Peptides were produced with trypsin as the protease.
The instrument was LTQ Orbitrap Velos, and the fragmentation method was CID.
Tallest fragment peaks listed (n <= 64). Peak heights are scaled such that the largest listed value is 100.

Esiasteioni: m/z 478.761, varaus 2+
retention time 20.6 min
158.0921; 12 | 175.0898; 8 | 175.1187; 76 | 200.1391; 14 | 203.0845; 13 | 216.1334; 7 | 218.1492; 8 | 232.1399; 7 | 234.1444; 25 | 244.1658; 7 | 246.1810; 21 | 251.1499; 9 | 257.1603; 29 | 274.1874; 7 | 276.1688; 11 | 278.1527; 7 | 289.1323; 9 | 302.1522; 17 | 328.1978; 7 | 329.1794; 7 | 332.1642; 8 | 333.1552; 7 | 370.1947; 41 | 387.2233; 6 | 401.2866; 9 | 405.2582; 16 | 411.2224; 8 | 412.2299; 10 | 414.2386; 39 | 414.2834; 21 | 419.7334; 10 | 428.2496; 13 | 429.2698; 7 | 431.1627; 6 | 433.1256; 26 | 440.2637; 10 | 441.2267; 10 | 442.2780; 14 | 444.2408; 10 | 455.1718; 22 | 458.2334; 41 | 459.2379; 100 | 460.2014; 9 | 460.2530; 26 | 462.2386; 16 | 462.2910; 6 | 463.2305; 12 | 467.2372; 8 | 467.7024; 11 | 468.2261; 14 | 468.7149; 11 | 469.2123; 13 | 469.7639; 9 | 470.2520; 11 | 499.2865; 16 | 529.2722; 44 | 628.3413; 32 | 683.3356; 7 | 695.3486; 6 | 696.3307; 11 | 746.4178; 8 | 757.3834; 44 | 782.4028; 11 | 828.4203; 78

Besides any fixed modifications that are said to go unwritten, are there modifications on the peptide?
Modifications to report: none.

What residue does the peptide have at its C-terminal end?
It is arginine (R).

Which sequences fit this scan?
KAEVAPGER
Reliability: very high, 99%

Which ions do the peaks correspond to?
{"158.0921": "y1-NH3", "175.1187": "y1", "200.1391": "b2", "329.1794": "b3", "411.2224": "b4-NH3", "428.2496": "b4", "458.2334": "y4", "470.2520": "parent-NH3²⁺", "499.2865": "b5", "529.2722": "y5", "628.3413": "y6", "757.3834": "y7", "782.4028": "b8", "828.4203": "y8"}

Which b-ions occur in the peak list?
b2, b3, b4, b5 and b8.